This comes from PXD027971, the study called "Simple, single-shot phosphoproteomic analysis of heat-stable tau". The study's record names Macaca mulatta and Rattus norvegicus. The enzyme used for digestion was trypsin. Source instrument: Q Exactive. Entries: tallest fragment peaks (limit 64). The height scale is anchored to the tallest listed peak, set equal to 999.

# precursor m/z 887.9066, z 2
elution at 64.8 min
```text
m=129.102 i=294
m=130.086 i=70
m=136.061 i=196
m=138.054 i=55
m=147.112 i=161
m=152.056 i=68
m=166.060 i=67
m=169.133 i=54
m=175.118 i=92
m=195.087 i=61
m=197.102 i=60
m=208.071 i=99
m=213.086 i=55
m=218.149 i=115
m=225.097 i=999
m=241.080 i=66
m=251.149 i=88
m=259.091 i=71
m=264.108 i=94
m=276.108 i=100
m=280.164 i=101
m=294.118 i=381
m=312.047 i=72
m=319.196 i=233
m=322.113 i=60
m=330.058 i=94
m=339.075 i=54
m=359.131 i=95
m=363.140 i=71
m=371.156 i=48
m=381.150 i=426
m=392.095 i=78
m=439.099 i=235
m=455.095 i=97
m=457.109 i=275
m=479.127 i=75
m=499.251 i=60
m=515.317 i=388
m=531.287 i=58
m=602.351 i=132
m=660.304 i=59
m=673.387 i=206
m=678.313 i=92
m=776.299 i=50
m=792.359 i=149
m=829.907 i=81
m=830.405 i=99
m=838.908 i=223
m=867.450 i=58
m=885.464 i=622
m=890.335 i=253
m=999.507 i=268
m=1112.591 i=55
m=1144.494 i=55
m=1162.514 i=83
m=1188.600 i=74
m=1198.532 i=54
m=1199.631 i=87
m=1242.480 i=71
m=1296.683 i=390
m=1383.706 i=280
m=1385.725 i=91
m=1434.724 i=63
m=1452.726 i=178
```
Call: SHS(+79.97)SPSLNPDASPVTAK, almost certain
Error: +2.9 ppm | Protein match: Pleckstrin and Sec7 domain containing 3 (Psd3, A0A8I5Y8H6) | Protein positions: 1257-1273 | Organism: Rattus norvegicus
Peaks accounted for:
```text
m=129.102 i=294 [y1-H2O]
m=130.086 i=70 [y1-NH3]
m=136.061 i=196 [unassigned]
m=138.054 i=55 [unassigned]
m=147.112 i=161 [y1]
m=152.056 i=68 [unassigned]
m=166.060 i=67 [unassigned]
m=169.133 i=54 [unassigned]
m=175.118 i=92 [unassigned]
m=195.087 i=61 [unassigned]
m=197.102 i=60 [a2]
m=208.071 i=99 [unassigned]
m=213.086 i=55 [int. PD]
m=218.149 i=115 [y2]
m=225.097 i=999 [b2]
m=241.080 i=66 [unassigned]
m=251.149 i=88 [unassigned]
m=259.091 i=71 [unassigned]
m=264.108 i=94 [unassigned]
m=276.108 i=100 [unassigned]
m=280.164 i=101 [unassigned]
m=294.118 i=381 [b3-H3PO4]
m=312.047 i=72 [unassigned]
m=319.196 i=233 [y3]
m=322.113 i=60 [unassigned]
m=330.058 i=94 [unassigned]
m=339.075 i=54 [unassigned]
m=359.131 i=95 [unassigned]
m=363.140 i=71 [unassigned]
m=371.156 i=48 [int. PDAS]
m=381.150 i=426 [b4-H3PO4]
m=392.095 i=78 [b3]
m=439.099 i=235 [unassigned]
m=455.095 i=97 [unassigned]
m=457.109 i=275 [unassigned]
m=479.127 i=75 [b4]
m=499.251 i=60 [unassigned]
m=515.317 i=388 [y5]
m=531.287 i=58 [unassigned]
m=602.351 i=132 [y6]
m=660.304 i=59 [unassigned]
m=673.387 i=206 [y7]
m=678.313 i=92 [b7-H3PO4]
m=776.299 i=50 [b7]
m=792.359 i=149 [b8-H3PO4]
m=829.907 i=81 [unassigned]
m=830.405 i=99 [unassigned]
m=838.908 i=223 [prec-H3PO4++]
m=867.450 i=58 [y9-H2O]
m=885.464 i=622 [y9]
m=890.335 i=253 [b8]
m=999.507 i=268 [y10]
m=1112.591 i=55 [y11]
m=1144.494 i=55 [unassigned]
m=1162.514 i=83 [b12-H3PO4]
m=1188.600 i=74 [unassigned]
m=1198.532 i=54 [unassigned]
m=1199.631 i=87 [y12]
m=1242.480 i=71 [b12-H2O]
m=1296.683 i=390 [y13]
m=1383.706 i=280 [y14]
m=1385.725 i=91 [unassigned]
m=1434.724 i=63 [unassigned]
m=1452.726 i=178 [y15-H3PO4]
```